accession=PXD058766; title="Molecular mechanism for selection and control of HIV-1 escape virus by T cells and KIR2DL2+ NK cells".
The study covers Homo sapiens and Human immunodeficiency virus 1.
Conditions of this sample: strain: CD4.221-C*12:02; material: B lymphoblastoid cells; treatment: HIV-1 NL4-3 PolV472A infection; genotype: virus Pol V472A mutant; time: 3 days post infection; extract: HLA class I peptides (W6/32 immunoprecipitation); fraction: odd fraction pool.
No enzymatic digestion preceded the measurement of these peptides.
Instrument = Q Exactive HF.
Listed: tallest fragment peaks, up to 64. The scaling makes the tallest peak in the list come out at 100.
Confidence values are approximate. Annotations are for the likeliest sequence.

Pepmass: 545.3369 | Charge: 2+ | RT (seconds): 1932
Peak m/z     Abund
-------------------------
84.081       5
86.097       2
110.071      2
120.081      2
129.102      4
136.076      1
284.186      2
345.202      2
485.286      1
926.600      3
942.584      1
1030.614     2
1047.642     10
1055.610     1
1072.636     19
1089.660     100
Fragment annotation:
345.202: y6-NH3^2
1089.660: prec
86.097: imm. L/I
136.076: imm. Y
Match: RARARIALY
Estimated probability: 60%
Measured neutral mass: 1088.659 Da